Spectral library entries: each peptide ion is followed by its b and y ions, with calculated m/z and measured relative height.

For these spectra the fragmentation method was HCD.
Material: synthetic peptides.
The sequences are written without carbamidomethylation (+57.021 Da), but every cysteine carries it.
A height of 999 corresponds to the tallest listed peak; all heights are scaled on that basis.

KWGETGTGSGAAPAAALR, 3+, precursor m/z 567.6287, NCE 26
Ion at 175.119, int. 10 y1+
Ion at 299.687, int. 579 y6++
Ion at 335.206, int. 90 y7++
Ion at 359.240, int. 20 y3+
Ion at 430.277, int. 70 y4+
Ion at 452.712, int. 10 b9++
Ion at 481.222, int. 40 b10++
Ion at 501.246, int. 20 b4+
Ion at 501.314, int. 100 y5+
Ion at 516.741, int. 100 b11++
Ion at 552.259, int. 40 b12++
Ion at 598.367, int. 999 y6+
Ion at 659.315, int. 10 b6+
Ion at 669.404, int. 150 y7+
Ion at 740.441, int. 40 y8+
Ion at 760.362, int. 30 b7+
Ion at 797.463, int. 50 y9+
Ion at 817.384, int. 40 b8+
Ion at 884.495, int. 10 y10+
Ion at 904.416, int. 30 b9+
Ion at 961.437, int. 110 b10+
Ion at 1032.474, int. 140 b11+
Ion at 1103.512, int. 140 b12+

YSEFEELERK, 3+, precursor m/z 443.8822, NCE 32
Ion at 147.113, int. 70 y1+
Ion at 152.111, int. 50 y2++
Ion at 251.103, int. 160 b2+
Ion at 273.174, int. 100 y4++
Ion at 303.214, int. 370 y2+
Ion at 337.695, int. 60 y5++
Ion at 380.145, int. 50 b3+
Ion at 402.217, int. 130 y6++
Ion at 432.257, int. 470 y3+
Ion at 475.751, int. 769 y7++
Ion at 527.214, int. 20 b4+
Ion at 540.272, int. 190 y8++
Ion at 545.341, int. 709 y4+
Ion at 583.788, int. 709 y9++
Ion at 674.383, int. 999 y5+
Ion at 803.426, int. 939 y6+
Ion at 950.494, int. 739 y7+
Ion at 1079.537, int. 20 y8+

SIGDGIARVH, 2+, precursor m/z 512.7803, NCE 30
Ion at 156.077, int. 160 y1+
Ion at 201.123, int. 320 b2+
Ion at 255.145, int. 30 y2+
Ion at 258.145, int. 60 b3+
Ion at 326.698, int. 80 y6++
Ion at 373.172, int. 40 b4+
Ion at 384.212, int. 40 y7++
Ion at 411.246, int. 50 y3+
Ion at 412.722, int. 290 y8++
Ion at 430.193, int. 20 b5+
Ion at 469.264, int. 80 y9++
Ion at 482.283, int. 220 y4+
Ion at 595.367, int. 50 y5+
Ion at 652.389, int. 300 y6+
Ion at 767.416, int. 100 y7+
Ion at 770.416, int. 40 b8+
Ion at 824.437, int. 999 y8+
Ion at 869.484, int. 70 b9+

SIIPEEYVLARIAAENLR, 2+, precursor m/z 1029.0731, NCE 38
Ion at 175.119, int. 739 y1+
Ion at 201.123, int. 999 b2+
Ion at 288.203, int. 110 y2+
Ion at 314.207, int. 70 b3+
Ion at 402.246, int. 260 y3+
Ion at 507.296, int. 60 y9++
Ion at 602.326, int. 50 y5+
Ion at 613.372, int. 100 y11++
Ion at 673.363, int. 200 y6+
Ion at 694.904, int. 350 y12++
Ion at 759.425, int. 300 y13++
Ion at 786.447, int. 150 y7+
Ion at 872.473, int. 599 y15++
Ion at 929.015, int. 120 y16++
Ion at 1225.738, int. 70 y11+
Ion at 1655.900, int. 50 b15+
Ion at 1743.939, int. 80 y15+

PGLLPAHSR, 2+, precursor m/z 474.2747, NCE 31
Ion at 155.081, int. 270 b2+
Ion at 175.119, int. 70 y1+
Ion at 262.151, int. 20 y2+
Ion at 268.166, int. 599 b3+
Ion at 284.154, int. 70 y5++
Ion at 340.696, int. 20 y6++
Ion at 381.250, int. 60 b4+
Ion at 470.247, int. 40 y4+
Ion at 567.300, int. 999 y5+
Ion at 680.384, int. 190 y6+
Ion at 793.468, int. 70 y7+
Ion at 850.489, int. 170 y8+

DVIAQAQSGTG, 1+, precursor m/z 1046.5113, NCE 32
Ion at 177.087, int. 30 y2+
Ion at 215.103, int. 639 b2+
Ion at 234.108, int. 20 y3+
Ion at 321.140, int. 70 y4+
Ion at 328.187, int. 999 b3+
Ion at 399.224, int. 719 b4+
Ion at 449.199, int. 150 y5+
Ion at 520.236, int. 130 y6+
Ion at 527.282, int. 310 b5+
Ion at 598.320, int. 500 b6+
Ion at 648.295, int. 50 y7+
Ion at 719.332, int. 30 y8+
Ion at 726.378, int. 50 b7+
Ion at 813.410, int. 50 b8+
Ion at 870.432, int. 20 b9+

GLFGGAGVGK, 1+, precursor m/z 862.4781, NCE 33
Ion at 147.113, int. 90 y1+
Ion at 171.113, int. 60 b2+
Ion at 204.134, int. 519 y2+
Ion at 303.203, int. 330 y3+
Ion at 318.181, int. 70 b3+
Ion at 360.224, int. 999 y4+
Ion at 375.203, int. 70 b4+
Ion at 431.261, int. 420 y5+
Ion at 432.224, int. 80 b5+
Ion at 488.283, int. 380 y6+
Ion at 503.261, int. 160 b6+
Ion at 545.304, int. 699 y7+
Ion at 560.283, int. 340 b7+
Ion at 659.351, int. 180 b8+
Ion at 692.373, int. 519 y8+
Ion at 716.373, int. 50 b9+
Ion at 805.457, int. 60 y9+

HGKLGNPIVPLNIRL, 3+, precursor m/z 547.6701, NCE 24
Ion at 132.102, int. 20 y1+
Ion at 288.203, int. 10 y2+
Ion at 304.169, int. 10 b6++
Ion at 352.696, int. 110 b7++
Ion at 363.237, int. 340 y6++
Ion at 409.238, int. 579 b8++
Ion at 412.771, int. 80 y7++
Ion at 436.267, int. 50 b4+
Ion at 458.772, int. 809 b9++
Ion at 515.330, int. 40 y4+
Ion at 517.840, int. 60 y9++
Ion at 563.840, int. 10 b11++
Ion at 607.331, int. 70 b6+
Ion at 628.414, int. 20 y5+
Ion at 725.467, int. 999 y6+
Ion at 752.472, int. 20 y14++
Ion at 817.468, int. 30 b8+
Ion at 824.535, int. 350 y7+
Ion at 916.536, int. 90 b9+
Ion at 937.619, int. 10 y8+

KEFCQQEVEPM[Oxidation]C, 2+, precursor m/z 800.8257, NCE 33
Ion at 179.048, int. 170 y1+
Ion at 258.145, int. 20 b2+
Ion at 326.084, int. 310 y2+
Ion at 405.213, int. 30 b3+
Ion at 423.137, int. 999 y3+
Ion at 475.705, int. 20 b7++
Ion at 552.179, int. 10 y4+
Ion at 565.244, int. 30 b4+
Ion at 821.361, int. 40 b6+
Ion at 950.404, int. 80 b7+
Ion at 1049.472, int. 80 b8+
Ion at 1178.515, int. 140 b9+

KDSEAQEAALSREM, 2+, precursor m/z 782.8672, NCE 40
Ion at 150.058, int. 27 y1+
Ion at 244.129, int. 493 b2+
Ion at 279.101, int. 68 y2+
Ion at 331.161, int. 164 b3+
Ion at 435.202, int. 164 y3+
Ion at 460.204, int. 82 b4+
Ion at 522.234, int. 397 y4+
Ion at 531.241, int. 96 b5+
Ion at 635.318, int. 370 y5+
Ion at 659.299, int. 55 b6+
Ion at 706.355, int. 493 y6+
Ion at 777.392, int. 999 y7+
Ion at 859.379, int. 41 b8+
Ion at 906.435, int. 629 y8+
Ion at 1034.494, int. 452 y9+
Ion at 1043.500, int. 27 b10+
Ion at 1105.531, int. 616 y10+
Ion at 1234.573, int. 123 y11+
Ion at 1321.605, int. 328 y12+
Ion at 1436.632, int. 164 y13+